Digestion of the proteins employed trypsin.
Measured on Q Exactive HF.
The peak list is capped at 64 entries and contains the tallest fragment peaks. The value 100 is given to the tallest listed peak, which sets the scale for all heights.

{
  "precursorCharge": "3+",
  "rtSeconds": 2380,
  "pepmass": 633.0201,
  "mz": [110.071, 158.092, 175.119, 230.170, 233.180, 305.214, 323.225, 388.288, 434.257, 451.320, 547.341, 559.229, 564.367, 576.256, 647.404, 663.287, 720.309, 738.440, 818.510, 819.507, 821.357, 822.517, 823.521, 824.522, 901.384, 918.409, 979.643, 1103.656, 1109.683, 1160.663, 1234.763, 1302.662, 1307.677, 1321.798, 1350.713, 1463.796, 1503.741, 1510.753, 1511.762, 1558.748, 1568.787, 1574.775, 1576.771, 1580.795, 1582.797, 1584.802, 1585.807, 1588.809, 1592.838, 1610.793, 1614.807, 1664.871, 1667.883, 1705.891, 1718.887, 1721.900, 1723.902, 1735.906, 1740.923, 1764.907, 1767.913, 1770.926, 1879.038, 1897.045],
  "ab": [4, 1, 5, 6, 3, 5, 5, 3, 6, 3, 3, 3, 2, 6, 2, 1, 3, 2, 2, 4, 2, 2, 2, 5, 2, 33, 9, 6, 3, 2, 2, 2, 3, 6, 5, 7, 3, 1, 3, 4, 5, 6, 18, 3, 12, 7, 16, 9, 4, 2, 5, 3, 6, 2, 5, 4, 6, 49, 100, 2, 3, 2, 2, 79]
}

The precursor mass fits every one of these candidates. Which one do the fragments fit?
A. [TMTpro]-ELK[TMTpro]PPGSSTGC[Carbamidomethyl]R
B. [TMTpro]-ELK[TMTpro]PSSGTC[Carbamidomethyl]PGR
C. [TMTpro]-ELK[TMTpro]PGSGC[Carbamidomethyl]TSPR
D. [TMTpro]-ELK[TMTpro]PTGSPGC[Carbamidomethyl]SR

[TMTpro]-ELK[TMTpro]PTGSPGC[Carbamidomethyl]SR, listed as D. Match counts for b and y ions: 8 for A, 8 for B, 8 for C and 14 for D.

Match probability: 99%
Fragment annotation:
y1	175.119
y5	576.256
y6	663.287
y7	720.309
y8	821.357
y9	918.409
y10	1350.713
y11	1463.796
b1	434.257
b2	547.341
b3	979.643
b6	1234.763
b7	1321.798
b9++	738.440
y1-NH3	158.092
y5-NH3	559.229
y9-NH3	901.384
precursor	1897.045
cleaved tag	305.214